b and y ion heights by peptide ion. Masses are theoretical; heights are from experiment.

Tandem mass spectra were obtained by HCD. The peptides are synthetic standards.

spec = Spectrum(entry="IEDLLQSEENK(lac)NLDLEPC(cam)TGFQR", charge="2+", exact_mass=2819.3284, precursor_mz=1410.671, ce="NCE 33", m_z=[175.119, 243.134, 358.161, 471.245, 507.267], h=[53, 17, 100, 52, 28], assignment=["y_1+", "b_2+", "b_3+", "b_4+", "y_4+"])

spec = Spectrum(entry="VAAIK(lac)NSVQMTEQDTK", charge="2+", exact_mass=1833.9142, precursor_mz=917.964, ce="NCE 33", m_z=[147.113, 171.113, 242.150, 248.160, 355.234, 363.187, 428.250, 491.246, 555.350, 620.289, 669.393, 721.336, 740.851, 756.425, 852.377, 980.435, 1079.504, 1166.536, 1280.579, 1480.695, 1593.779, 1664.816], h=[9, 52, 100, 24, 12, 12, 6, 19, 7, 24, 4, 37, 4, 6, 45, 43, 30, 55, 83, 58, 7, 6], assignment=["y_1+", "b_2+", "b_3+", "y_2+", "b_4+", "y_3+", "b_8++", "y_4+", "b_5+", "y_5+", "b_6+", "y_6+", "y_12++", "b_7+", "y_7+", "y_8+", "y_9+", "y_10+", "y_11+", "y_12+", "y_13+", "y_14+"])

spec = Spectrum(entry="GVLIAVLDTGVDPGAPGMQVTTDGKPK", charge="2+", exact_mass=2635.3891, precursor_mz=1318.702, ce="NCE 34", m_z=[147.113, 157.097, 244.166, 270.181, 383.265, 429.282, 454.302, 544.309, 553.371, 645.357, 666.455, 746.404, 845.473, 939.551, 973.531, 1258.646, 1329.683, 1378.758, 1483.757, 1598.784, 1754.874], h=[4, 6, 17, 60, 22, 15, 47, 6, 38, 9, 10, 19, 6, 6, 6, 73, 8, 4, 100, 12, 6], assignment=["y_1+", "b_2+", "y_2+", "b_3+", "b_4+", "y_4+", "b_5+", "y_5+", "b_6+", "y_6+", "b_7+", "y_7+", "y_8+", "b_10+", "y_9+", "y_12+", "y_13+", "b_15+", "y_15+", "y_16+", "y_18+"])

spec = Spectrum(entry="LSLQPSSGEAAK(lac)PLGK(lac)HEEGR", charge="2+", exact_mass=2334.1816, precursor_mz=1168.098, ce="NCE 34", m_z=[175.119, 201.123, 232.140, 314.207, 361.183, 442.266, 490.226, 627.284, 827.401, 884.422, 898.942, 947.469, 997.506, 1041.521, 1094.559, 1294.675, 1365.712, 1436.749, 1622.813, 1709.845, 1796.877, 1893.930], h=[12, 13, 10, 3, 2, 5, 7, 17, 4, 16, 3, 21, 3, 3, 100, 19, 15, 13, 11, 5, 7, 33], assignment=["y_1+", "b_2+", "y_2+", "b_3+", "y_3+", "b_4+", "y_4+", "y_5+", "y_6+", "y_7+", "y_16++", "y_17++", "y_8+", "b_11+", "y_9+", "y_10+", "y_11+", "y_12+", "y_14+", "y_15+", "y_16+", "y_17+"])

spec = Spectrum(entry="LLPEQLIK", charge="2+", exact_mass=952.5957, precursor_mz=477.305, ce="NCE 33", m_z=[147.113, 227.175, 260.197, 364.221, 373.281, 420.763, 453.271, 501.340, 581.329, 630.382, 727.435, 840.519], h=[17, 32, 6, 70, 7, 1, 1, 14, 16, 21, 100, 4], assignment=["y_1+", "b_2+", "y_2+", "y_6++", "y_3+", "y_7++", "b_4+", "y_4+", "b_5+", "y_5+", "y_6+", "y_7+"])

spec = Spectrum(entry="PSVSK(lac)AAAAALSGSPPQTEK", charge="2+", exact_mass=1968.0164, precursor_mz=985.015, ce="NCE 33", m_z=[147.113, 185.092, 276.155, 284.160, 371.193, 786.399, 799.923, 843.421, 930.453, 1043.537], h=[23, 19, 18, 35, 41, 20, 16, 45, 100, 16], assignment=["y_1+", "b_2+", "y_2+", "b_3+", "b_4+", "y_7+", "y_16++", "y_8+", "y_9+", "y_10+"])